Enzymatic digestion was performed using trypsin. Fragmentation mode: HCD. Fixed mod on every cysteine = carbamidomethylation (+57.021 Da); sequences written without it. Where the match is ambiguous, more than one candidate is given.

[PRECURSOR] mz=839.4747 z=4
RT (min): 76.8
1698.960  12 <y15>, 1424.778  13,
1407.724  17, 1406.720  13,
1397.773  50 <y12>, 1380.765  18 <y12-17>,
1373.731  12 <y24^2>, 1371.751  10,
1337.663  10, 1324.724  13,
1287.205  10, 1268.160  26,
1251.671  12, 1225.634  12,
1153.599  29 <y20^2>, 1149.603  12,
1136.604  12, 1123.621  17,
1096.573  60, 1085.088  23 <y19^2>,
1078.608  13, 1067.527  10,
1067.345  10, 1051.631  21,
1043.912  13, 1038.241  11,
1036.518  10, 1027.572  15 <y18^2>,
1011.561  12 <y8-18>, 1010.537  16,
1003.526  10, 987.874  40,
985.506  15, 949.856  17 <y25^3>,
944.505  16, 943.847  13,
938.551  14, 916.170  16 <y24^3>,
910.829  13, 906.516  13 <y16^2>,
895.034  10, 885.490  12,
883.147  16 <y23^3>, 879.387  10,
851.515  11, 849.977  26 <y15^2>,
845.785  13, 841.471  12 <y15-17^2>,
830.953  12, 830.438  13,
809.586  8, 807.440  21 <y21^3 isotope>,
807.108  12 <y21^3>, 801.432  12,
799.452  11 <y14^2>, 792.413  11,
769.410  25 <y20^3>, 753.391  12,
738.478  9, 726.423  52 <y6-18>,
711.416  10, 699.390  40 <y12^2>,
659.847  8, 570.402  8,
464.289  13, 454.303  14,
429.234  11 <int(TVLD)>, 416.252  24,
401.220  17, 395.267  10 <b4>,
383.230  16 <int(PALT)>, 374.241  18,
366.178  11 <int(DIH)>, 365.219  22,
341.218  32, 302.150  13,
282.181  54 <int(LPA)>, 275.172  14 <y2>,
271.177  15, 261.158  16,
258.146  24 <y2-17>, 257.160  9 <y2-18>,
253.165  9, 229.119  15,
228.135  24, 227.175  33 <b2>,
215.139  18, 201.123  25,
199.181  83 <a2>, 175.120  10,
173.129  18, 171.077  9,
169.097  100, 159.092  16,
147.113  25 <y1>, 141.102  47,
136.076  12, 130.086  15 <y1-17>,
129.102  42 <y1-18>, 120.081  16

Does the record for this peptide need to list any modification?
The answer is no.

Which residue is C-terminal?
Lysine, symbol K.

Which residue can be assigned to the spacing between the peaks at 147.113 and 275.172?
Difference 128.059, in line with glutamine (Q) (residue mass 128.059).

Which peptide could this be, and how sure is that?
LLPALTVLDIHDNQLTSLPSAIRELENLQK (confidence 99%)

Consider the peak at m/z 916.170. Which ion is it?
The peak at m/z 916.170 comes from y24^3, that is, the last 24 residues (VLDIHDNQLTSLPSAIRELENLQK), charge 3+.

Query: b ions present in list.
b2 and b4.